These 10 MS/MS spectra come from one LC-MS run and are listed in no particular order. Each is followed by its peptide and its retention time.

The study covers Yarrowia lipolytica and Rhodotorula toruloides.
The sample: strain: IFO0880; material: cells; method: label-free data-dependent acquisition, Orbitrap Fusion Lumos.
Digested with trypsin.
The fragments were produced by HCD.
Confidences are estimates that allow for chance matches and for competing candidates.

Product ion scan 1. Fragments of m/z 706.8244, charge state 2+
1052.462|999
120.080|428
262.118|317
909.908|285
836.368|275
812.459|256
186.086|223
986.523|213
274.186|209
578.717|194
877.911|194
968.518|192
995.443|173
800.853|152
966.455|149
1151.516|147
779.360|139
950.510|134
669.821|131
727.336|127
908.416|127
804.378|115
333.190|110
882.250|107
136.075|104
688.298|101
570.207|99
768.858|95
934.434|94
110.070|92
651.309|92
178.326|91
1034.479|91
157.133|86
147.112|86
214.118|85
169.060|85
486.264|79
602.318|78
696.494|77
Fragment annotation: 274.186 y2; 651.309 y5; 779.360 y6; 908.416 y7; 995.443 y8; 1052.462 y9; 1151.516 y10; 262.118 b3; 120.080 immonium F
Candidate: GGFVGSEQFDDVR
Est. probability: 0.99
Could also be: none
Retention time: 52.1 min

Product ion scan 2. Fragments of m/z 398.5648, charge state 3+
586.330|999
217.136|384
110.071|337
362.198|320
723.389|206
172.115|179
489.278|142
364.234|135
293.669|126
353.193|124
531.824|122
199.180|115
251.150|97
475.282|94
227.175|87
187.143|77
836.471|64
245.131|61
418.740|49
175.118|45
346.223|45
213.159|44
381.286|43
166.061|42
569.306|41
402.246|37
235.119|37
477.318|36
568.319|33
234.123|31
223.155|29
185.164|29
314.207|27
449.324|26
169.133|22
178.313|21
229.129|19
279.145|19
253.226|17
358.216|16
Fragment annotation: 175.118 y1; 402.246 y3; 489.278 y4; 586.330 y5; 293.669 y5²⁺; 723.389 y6; 362.198 y6²⁺; 836.471 y7; 418.740 y7²⁺; 475.282 y8²⁺; 531.824 y9²⁺; 245.131 b2; 358.216 b3; 568.319 y5-H2O; 569.306 y5-NH3; 353.193 y6-H2O²⁺; 217.136 a2; 199.180 internal-LL-CO; 223.155 internal-IH-CO; 227.175 internal-LL; 235.119 internal-HP; 251.150 internal-IH; 364.234 internal-LIH; 477.318 internal-LLIH; 110.071 immonium H
Candidate: MLLIHPSINR
Est. probability: 0.99
Could also be: none
Retention time: 50.6 min

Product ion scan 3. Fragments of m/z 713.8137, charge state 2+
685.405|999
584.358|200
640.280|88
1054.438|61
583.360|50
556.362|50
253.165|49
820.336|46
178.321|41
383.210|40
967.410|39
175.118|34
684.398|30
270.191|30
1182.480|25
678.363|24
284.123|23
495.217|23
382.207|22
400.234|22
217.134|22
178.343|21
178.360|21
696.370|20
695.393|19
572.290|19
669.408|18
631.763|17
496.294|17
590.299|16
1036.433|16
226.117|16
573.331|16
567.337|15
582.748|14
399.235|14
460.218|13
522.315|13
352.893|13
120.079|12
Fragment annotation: 175.118 y1; 820.336 y7; 967.410 y8; 1054.438 y9; 1182.480 y10; 640.280 y11²⁺; 460.218 b4; 1036.433 y9-H2O; 582.748 y10-H2O²⁺; 631.763 y11-NH3²⁺; 217.134 a2; 120.079 immonium F
Candidate: FPQSFGDEDTQR
Est. probability: 0.99
Could also be: none
Retention time: 41.0 min

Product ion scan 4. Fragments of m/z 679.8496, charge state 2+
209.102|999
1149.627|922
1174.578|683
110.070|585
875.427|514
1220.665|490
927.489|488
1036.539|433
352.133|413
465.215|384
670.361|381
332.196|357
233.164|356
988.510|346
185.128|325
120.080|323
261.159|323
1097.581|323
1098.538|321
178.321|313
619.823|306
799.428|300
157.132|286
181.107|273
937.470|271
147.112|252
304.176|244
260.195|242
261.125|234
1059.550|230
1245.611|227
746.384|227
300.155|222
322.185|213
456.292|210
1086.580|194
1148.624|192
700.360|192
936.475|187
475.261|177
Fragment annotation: 147.112 y1; 746.384 y6; 875.427 y7; 988.510 y8; 1059.550 y9; 1174.578 y10; 1245.611 y11; 185.128 b2; 300.155 b3; 937.470 b9-H2O; 157.132 a2
Candidate: IADALENLDAWK
Est. probability: 0.99
Could also be: none
Retention time: 71.3 min

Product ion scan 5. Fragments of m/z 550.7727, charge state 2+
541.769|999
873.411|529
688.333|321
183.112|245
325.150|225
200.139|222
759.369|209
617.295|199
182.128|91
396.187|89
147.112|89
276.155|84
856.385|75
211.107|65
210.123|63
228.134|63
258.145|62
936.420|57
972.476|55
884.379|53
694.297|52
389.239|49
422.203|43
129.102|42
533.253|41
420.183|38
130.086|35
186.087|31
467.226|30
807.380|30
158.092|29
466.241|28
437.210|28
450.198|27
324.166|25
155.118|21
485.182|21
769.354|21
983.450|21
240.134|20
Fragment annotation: 147.112 y1; 276.155 y2; 389.239 y3; 617.295 y4; 688.333 y5; 759.369 y6; 873.411 y7; 437.210 y7²⁺; 972.476 y8; 228.134 b2; 129.102 y1-H2O; 130.086 y1-NH3; 258.145 y2-H2O; 856.385 y7-NH3; 210.123 b2-H2O; 211.107 b2-NH3; 324.166 b3-H2O; 325.150 b3-NH3; 396.187 b4-NH3; 466.241 b5-H2O; 467.226 b5-NH3; 694.297 b6-H2O; 807.380 b7-H2O; 936.420 b8-H2O; 200.139 a2; 541.769 p-H2O²⁺; 158.092 internal-NA-CO; 186.087 internal-NA; 485.182 internal-NAAC(nem)
Candidate: QVNAAC(nem)IEK
Est. probability: 0.99
Could also be: none
Retention time: 35.7 min

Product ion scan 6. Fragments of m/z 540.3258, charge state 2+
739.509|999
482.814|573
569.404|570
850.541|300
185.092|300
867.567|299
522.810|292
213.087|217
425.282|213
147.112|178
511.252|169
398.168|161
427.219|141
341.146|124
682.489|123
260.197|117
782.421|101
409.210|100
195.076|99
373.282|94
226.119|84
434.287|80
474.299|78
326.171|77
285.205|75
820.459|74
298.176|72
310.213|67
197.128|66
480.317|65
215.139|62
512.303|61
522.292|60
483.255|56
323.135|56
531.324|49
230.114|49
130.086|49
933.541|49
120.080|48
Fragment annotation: 147.112 y1; 260.197 y2; 373.282 y3; 569.404 y5; 285.205 y5²⁺; 682.489 y6; 739.509 y7; 867.567 y8; 434.287 y8²⁺; 482.814 y9²⁺; 213.087 b2; 341.146 b3; 398.168 b4; 511.252 b5; 820.459 b8; 933.541 b9; 130.086 y1-NH3; 850.541 y8-NH3; 474.299 y9-NH3²⁺; 195.076 b2-H2O; 323.135 b3-H2O; 185.092 a2; 483.255 a5; 531.324 p-H2O²⁺; 197.128 internal-PV; 226.119 internal-PQ; 310.213 internal-LPV
Candidate: DPQGLPVLIK
Est. probability: 0.99
Could also be: none
Retention time: 66.9 min

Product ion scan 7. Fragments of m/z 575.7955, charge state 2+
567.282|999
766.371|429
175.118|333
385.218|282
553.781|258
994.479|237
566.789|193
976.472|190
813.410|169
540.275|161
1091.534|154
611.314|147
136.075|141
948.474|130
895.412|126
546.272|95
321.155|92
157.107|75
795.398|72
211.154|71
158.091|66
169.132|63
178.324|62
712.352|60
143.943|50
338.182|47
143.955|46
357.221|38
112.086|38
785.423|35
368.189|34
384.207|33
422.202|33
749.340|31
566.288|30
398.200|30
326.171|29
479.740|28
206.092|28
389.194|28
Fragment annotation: 175.118 y1; 338.182 y2; 540.275 y4; 766.371 y6; 895.412 y7; 994.479 y8; 385.218 b3; 611.314 b5; 712.352 b6; 813.410 b7; 976.472 b8; 157.107 y1-H2O; 158.091 y1-NH3; 321.155 y2-NH3; 422.202 y3-NH3; 749.340 y6-NH3; 368.189 b3-NH3; 795.398 b7-H2O; 398.200 b7-H2O²⁺; 357.221 a3; 948.474 a8; 566.789 p-H2O²⁺; 567.282 p-NH3²⁺; 326.171 internal-VEP; 112.086 immonium R-NH3; 136.075 immonium Y
Candidate: RVEPETTYR
Est. probability: 0.99
Could also be: none
Retention time: 18.3 min

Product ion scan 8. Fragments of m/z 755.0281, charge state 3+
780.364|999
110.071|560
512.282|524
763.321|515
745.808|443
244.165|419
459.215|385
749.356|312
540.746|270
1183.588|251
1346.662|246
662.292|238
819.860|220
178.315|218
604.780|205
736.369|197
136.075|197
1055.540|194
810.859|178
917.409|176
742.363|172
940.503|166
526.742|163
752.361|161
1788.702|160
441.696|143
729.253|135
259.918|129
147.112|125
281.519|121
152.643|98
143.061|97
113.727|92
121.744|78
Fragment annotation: 147.112 y1; 244.165 y2; 512.282 y5; 940.503 y9; 1055.540 y10; 1183.588 y11; 1346.662 y12; 742.363 y13²⁺; 780.364 b6; 917.409 b7; 459.215 b7²⁺; 540.746 b8²⁺; 604.780 b9²⁺; 662.292 b10²⁺; 763.321 b12²⁺; 819.860 b13²⁺; 810.859 b13-H2O²⁺; 749.356 p-NH3³⁺; 110.071 immonium H; 136.075 immonium Y
Candidate: EREEVHHYQDSDLLPNGPK
Est. probability: 0.99
Could also be: none
Retention time: 34.7 min

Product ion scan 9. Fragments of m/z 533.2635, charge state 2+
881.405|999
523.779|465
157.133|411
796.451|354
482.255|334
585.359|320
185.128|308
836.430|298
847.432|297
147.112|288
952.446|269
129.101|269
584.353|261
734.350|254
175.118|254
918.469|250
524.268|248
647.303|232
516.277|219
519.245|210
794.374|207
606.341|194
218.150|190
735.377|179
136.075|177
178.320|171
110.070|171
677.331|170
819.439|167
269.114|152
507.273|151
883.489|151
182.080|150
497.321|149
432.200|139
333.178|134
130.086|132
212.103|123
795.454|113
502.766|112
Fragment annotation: 147.112 y1; 333.178 y3; 519.245 y5; 647.303 y6; 794.374 y7; 881.405 y8; 952.446 y9; 185.128 b2; 129.101 y1-H2O; 130.086 y1-NH3; 432.200 y8-H2O²⁺; 157.133 a2; 524.268 p-H2O²⁺
Candidate: LASFQADGEK
Est. probability: 0.99
Could also be: none
Further peaks fit a co-eluting peptide: RIEYDGIAK/2 at m/z 532.79, with 218.150 y2; 677.331 b5; 734.350 b6; 847.432 b7; 918.469 b8
Retention time: 29.3 min

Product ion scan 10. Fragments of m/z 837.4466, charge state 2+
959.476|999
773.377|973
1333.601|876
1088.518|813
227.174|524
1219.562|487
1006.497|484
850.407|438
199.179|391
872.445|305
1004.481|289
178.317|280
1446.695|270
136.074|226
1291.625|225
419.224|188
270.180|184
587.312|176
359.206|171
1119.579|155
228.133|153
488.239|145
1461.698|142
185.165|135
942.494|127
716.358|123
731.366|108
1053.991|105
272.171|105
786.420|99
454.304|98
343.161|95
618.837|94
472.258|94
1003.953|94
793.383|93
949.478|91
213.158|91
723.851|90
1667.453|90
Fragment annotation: 419.224 y4; 793.383 y8; 850.407 y9; 949.478 y10; 1006.497 y11; 1119.579 y12; 1291.625 y14; 731.366 y16²⁺; 213.158 b2; 270.180 b3; 942.494 y11-CH4SO; 185.165 a2; 228.133 internal-GLG; 343.161 internal-GLGD
Candidate: VLGLGDLGVGGM(ox)GISQGK
Est. probability: 0.99
Could also be: none
Further peaks fit a co-eluting peptide: LLINMESVGEVESPR/2 at m/z 836.93, with 227.174 b2; 272.171 y2; 454.304 b4; 587.312 y5; 716.358 y6; 773.377 y7; 872.445 y8; 959.476 y9; 1088.518 y10; 1219.562 y11; 1333.601 y12
Retention time: 70.5 min